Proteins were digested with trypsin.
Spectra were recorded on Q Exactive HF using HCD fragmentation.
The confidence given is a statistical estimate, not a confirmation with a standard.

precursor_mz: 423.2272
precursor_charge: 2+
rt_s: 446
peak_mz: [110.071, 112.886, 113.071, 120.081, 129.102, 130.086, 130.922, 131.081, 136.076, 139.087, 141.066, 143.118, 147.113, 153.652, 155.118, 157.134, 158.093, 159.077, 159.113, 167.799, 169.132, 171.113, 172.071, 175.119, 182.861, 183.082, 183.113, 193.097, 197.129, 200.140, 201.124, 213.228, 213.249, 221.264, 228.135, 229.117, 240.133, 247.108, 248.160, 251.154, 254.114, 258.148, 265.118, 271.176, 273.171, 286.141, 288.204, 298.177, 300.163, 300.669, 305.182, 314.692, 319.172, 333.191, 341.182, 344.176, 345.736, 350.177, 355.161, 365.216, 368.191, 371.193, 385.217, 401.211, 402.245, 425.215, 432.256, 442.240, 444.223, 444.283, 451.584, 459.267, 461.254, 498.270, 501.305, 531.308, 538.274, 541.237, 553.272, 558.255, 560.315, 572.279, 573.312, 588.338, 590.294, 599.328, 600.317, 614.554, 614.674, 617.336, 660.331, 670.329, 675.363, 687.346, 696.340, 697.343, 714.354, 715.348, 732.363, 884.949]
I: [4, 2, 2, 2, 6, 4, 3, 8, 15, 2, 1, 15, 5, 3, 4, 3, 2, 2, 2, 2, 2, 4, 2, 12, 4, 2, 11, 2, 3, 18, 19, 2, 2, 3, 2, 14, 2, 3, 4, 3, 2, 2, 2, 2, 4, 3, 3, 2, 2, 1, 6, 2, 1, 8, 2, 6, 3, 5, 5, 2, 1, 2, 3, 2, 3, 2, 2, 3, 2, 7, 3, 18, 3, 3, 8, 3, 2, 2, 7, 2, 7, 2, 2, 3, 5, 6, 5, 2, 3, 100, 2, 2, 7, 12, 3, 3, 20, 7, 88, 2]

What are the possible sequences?
IDGTGNLR (high, 99%)

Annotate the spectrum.
y1 = 175.12, y2 = 288.20, y3 = 402.25, y4 = 459.27, y5 = 560.32, y6 = 617.34, y7 = 732.36, b2 = 229.12, b3 = 286.14, b6 = 558.26, y1-NH3 = 158.09, y2-NH3 = 271.18, y3-NH3 = 385.22, y4-NH3 = 442.24, y6-H2O = 599.33, y6-H2O(2+) = 300.16, y7-H2O = 714.35, a2 = 201.12, a3 = 258.15, int GT-CO = 131.08, int GT-H2O = 141.07, int GT = 159.08, int GN = 172.07, int NL-CO = 200.14, int NL = 228.14

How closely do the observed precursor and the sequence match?
m/z (calc) = 423.2274; error = -0.5 ppm.

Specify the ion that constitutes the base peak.
The ion observed at m/z 617.336 is y6. It represents the last 6 residues (GTGNLR), charge 1+.